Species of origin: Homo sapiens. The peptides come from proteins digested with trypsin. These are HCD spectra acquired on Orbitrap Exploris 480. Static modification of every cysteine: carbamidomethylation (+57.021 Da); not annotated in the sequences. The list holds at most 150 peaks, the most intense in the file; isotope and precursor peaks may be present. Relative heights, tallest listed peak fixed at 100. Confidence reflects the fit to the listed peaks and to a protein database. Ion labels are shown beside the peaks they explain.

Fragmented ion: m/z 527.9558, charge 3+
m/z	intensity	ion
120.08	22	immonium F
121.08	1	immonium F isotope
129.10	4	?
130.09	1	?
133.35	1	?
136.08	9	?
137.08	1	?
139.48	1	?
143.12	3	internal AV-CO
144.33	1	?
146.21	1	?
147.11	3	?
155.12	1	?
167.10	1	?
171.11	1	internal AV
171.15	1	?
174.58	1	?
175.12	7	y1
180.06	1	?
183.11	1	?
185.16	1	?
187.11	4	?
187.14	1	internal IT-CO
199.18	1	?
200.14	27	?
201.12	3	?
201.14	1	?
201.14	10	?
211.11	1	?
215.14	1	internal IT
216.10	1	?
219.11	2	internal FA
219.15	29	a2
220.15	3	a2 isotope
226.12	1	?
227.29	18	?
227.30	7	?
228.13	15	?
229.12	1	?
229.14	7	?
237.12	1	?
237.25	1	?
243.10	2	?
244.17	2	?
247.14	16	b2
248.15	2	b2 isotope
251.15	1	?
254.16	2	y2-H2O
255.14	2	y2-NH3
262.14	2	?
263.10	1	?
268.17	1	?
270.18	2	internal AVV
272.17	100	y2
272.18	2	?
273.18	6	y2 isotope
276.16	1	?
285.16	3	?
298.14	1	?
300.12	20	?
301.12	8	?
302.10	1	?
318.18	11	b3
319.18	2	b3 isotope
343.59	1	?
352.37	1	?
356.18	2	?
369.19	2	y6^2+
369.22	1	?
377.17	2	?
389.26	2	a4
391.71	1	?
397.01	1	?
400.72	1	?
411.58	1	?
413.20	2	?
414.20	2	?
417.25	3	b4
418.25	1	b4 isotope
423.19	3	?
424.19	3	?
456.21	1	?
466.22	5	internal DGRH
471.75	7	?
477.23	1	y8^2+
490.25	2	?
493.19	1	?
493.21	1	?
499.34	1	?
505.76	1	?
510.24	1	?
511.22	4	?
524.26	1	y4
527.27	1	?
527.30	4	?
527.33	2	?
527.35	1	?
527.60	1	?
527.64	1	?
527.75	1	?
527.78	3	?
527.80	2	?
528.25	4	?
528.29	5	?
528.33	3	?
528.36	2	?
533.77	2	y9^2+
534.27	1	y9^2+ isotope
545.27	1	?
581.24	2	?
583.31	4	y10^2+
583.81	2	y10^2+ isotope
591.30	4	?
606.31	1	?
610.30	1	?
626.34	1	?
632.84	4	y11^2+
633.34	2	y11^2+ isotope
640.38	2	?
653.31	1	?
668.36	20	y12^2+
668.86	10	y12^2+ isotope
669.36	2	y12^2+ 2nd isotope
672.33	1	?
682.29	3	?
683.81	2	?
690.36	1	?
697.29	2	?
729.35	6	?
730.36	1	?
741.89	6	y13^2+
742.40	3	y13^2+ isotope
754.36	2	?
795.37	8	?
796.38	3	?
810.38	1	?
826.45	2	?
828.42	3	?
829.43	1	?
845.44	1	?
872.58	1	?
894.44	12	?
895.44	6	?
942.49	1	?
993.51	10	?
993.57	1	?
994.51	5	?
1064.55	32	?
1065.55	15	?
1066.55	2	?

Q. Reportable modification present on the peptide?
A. No, none.

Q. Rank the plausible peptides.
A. VFAVVITDGRHDPR 99%

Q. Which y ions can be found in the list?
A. y1, y2, y4, y6, y8, y9, y10, y11, y12 and y13.

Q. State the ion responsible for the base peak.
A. The peak at m/z 272.17 comes from y2, that is, the last 2 residues (PR), charge 1+.

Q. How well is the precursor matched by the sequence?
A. theoretical_mz=527.9547; error=+2.0 ppm.

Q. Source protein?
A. Collagen alpha-2(VI) chain (COL6A2, P12110), residues 725 to 738.